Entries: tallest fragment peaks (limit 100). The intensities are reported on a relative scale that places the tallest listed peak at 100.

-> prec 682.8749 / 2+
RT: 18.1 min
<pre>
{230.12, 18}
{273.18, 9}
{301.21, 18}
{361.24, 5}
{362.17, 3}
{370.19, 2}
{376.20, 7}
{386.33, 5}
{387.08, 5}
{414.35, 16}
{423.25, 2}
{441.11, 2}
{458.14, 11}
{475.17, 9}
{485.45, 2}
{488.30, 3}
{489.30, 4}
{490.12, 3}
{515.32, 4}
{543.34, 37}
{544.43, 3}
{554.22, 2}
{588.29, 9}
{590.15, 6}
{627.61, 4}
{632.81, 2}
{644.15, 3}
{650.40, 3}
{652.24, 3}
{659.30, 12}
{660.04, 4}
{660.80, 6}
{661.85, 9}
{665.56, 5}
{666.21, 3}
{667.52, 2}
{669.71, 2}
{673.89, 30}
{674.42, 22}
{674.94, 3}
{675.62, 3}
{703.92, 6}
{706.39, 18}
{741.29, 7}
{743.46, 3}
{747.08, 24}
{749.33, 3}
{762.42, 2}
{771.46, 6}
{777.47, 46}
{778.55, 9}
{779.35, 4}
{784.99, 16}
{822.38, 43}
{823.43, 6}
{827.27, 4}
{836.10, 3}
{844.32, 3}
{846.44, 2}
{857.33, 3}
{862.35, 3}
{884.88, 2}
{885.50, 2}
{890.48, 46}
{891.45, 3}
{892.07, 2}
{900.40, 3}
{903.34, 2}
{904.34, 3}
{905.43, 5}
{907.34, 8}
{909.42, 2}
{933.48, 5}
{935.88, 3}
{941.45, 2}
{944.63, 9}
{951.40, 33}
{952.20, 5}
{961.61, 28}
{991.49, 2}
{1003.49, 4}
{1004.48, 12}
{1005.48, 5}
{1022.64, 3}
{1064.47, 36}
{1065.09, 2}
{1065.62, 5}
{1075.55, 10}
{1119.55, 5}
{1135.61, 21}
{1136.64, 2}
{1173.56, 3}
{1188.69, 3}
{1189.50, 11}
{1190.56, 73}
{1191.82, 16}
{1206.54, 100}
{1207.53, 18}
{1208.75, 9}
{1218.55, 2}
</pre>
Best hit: (tmt)-AIEYAIANDR
Confidence in the match: confident, 99%
Elemental formula: C57[13C]4H98N15[15N]O19; Calculated mass: 1363.7299 Da; Error: +3.9 ppm; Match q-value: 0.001; From protein: Isocitrate dehydrogenase [NADP] (icd, P08200); Species: Escherichia coli; Observed mass: 1363.735 Da; Cleavage: one end was not made by the enzyme; Order taken from the database: none
What each peak is: {"b9": 1190.56, "b6": 890.48, "b5": 777.47, "y7": 822.38, "b3": 543.34, "y9": 1064.47, "y8": 951.40, "precursor-18^2": 673.89, "b7": 961.61, "b4": 706.39, "b1": 301.21, "b2": 414.35, "y6": 659.30, "y4-17": 458.14, "b8": 1075.55, "y4": 475.17, "b5+i": 778.55, "a1": 273.18, "y5": 588.29, "y7+i": 823.43, "y8+i": 952.20, "a2": 386.33, "a3": 515.32, "b6+i": 891.45, "b9-17": 1173.56, "b3+i": 544.43}

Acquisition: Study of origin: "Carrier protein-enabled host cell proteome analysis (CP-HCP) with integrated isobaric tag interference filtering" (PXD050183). organism=Escherichia coli. Conditions of this sample: strain: DH5-alpha; material: cell lysate digest; medium: LB broth. The proteins underwent trypsin digestion. These are CID spectra acquired on Orbitrap Fusion. The fragment scans are low resolution (about ±0.5 m/z).